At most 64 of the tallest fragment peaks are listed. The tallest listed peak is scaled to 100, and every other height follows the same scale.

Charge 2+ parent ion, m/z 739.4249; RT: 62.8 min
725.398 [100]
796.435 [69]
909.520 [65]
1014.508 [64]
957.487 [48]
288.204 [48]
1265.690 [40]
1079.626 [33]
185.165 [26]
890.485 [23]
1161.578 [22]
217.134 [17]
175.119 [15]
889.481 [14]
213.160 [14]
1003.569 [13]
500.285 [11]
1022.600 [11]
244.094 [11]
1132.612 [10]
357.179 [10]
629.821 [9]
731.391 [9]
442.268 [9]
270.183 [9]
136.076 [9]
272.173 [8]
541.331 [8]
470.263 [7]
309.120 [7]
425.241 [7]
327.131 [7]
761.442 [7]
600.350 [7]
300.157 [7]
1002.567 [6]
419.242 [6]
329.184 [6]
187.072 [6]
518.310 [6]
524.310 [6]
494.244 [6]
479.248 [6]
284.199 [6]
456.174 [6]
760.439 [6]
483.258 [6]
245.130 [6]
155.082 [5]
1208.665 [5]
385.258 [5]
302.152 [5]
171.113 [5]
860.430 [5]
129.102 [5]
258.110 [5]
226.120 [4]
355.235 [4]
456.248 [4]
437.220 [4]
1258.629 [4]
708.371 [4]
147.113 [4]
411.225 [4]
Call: VLGEGLLAPQPDLR, 99%
Mods: none
Elemental formula: C66H112N18O20
Intensity explained: 55%
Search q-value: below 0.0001
From protein: Leucine-rich alpha-2-glycoprotein (LRG1, A0A6J2C9H9)
Protein positions: 233-246
Protein's organism: Zalophus californianus
Fragment annotation: 725.398 [y6], 796.435 [y7], 909.520 [y8], 288.204 [y2], 1265.690 [y12], 1079.626 [y10], 185.165 [a2], 175.119 [y1], 213.160 [b2], 500.285 [y4], 1022.600 [y9], 244.094 [int. GEG], 357.179 [int. LGEG], 270.183 [b3], 300.157 [int. LGE], 187.072 [int. GE], 284.199 [int. GLL], 483.258 [y4-NH3], 1208.665 [y11], 171.113 [int. LG], 226.120 [int. PQ], 355.235 [int. GLLA], 456.248 [b5], 708.371 [y6-NH3]
Probably mixed in: YGPFGPEMTNPLR, charge 2, m/z 739.86; its peaks: 385.258 [y3], 600.350 [y5], 731.391 [y6], 860.430 [y7], 957.487 [y8], 1014.508 [y9], 1161.578 [y10], 1258.629 [y11]

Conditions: Biological source: Zalophus californianus. Post-mortem CSF (100 µg protein) lysed in SDS/TEAB, reduced with DTT, alkylated with chloroacetamide, S-Trap trypsin digestion, C18 cleanup; nano-LC C18 65 min gradient on Orbitrap Fusion Lumos, positive mode, DDA with HCD. Experimental condition: material: cerebrospinal fluid; setting: stranded animals in rehabilitation, collected post-mortem. Enzyme used for proteolysis: trypsin. Mass spectrometer used: Orbitrap Fusion Lumos.